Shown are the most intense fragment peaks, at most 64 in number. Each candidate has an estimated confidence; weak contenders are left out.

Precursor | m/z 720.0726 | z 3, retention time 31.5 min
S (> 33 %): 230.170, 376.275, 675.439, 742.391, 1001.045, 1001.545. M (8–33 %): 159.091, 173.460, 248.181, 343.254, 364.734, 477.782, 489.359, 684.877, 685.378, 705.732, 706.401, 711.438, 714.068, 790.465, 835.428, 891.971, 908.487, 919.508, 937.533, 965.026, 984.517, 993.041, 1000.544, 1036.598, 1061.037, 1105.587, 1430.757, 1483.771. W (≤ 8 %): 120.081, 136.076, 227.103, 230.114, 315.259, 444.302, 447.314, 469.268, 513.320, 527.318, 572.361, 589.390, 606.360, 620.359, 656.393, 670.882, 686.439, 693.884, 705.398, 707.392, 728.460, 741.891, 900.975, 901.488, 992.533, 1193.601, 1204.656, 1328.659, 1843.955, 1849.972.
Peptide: (+229.16)-ITQRPEVWEDWLK(+229.16)
Confidence: very strong
Modified residues: a TMT 6/10/11-plex tag on the N-terminus and a TMT 6/10/11-plex tag on K13
Elemental formula: C95[13C]8H158N22[15N]2O26
Precursor error: -1.3 ppm
Explained intensity: 60%
Bond coverage: 11 of 12
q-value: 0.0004
Stretches of unproven order: P5-E6
Ion assignments:
- y1 +K(+229.16), 376.275
- y2 +L, 489.359
- y3 +W, 675.439
- y4 +D, 790.465
- y5 +E, 919.508
- y6 +W, 1105.587
- y7 +V, 1204.656
- y9 +PE, 1430.757
- y12^2+ +TQR, 908.487
- b1 +(+229.16)-I, 343.254
- b2 +T, 444.302
- b3 +Q, 572.361
- b4 +R, 728.460
- b4^2+, 364.734
- b6^2+ +PE, 477.782
- b7^2+ +V, 527.318
- b8^2+ +W, 620.359
- b9^2+ +E, 684.877
- b10 +D, 1483.771
- b10^2+, 742.391
- b11^2+ +W, 835.428
- b12^2+ +L, 891.971
- b4-17, 711.438
- b6-17, 937.533
- b6-17^2+, 469.268
- b7-17, 1036.598
- a1, 315.259
- precursor-18^3+, 714.068
- internal PE, 227.103
- internal TQ, 230.114
- imm(W), 159.091
- cleaved tag, 230.170
- b9^2+ isotope, 685.378

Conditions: Biological source: Homo sapiens. The sample: material: sperm from semen; clinical group: normal. The protease here was trypsin. Instrument and fragmentation method: Orbitrap Fusion, HCD.